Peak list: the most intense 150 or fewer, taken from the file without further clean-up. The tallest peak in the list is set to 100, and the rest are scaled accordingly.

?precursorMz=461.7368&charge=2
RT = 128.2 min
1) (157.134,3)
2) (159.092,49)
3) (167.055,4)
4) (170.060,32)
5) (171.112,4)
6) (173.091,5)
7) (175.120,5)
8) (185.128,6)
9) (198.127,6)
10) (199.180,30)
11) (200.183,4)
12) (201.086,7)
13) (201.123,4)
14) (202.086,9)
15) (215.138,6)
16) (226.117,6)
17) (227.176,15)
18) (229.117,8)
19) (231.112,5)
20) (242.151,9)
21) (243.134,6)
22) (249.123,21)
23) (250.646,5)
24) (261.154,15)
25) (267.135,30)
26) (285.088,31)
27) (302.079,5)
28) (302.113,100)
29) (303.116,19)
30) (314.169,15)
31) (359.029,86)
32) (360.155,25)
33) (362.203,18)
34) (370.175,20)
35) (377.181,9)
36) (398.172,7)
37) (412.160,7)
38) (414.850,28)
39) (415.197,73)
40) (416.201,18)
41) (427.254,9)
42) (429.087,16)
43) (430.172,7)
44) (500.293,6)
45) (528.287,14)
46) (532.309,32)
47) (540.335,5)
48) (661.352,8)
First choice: WDLIQFT, probability 95%
Molecular formula: C45H63N9O12 | Calculated mass: 921.4596 Da | Explained intensity: 39% | Order taken from the database: W1-D2, F6-T7
Peak identities: imm(W) (159.092), y2-H2O (249.123), y2 (267.135), b2 (302.113), b2 M+1 (303.116), y3-H2O (377.181), b3 (415.197), b3 M+1 (416.201), b4 (528.287)

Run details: Organisms in this study: Alteromonas macleodii and Ruegeria pomeroyi DSS-3. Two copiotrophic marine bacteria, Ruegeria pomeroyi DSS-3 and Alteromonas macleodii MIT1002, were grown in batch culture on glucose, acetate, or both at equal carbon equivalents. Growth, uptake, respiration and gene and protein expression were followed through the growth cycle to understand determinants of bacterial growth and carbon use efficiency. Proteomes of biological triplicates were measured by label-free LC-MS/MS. The protease used was trypsin. Mass spectrometer: Orbitrap Fusion.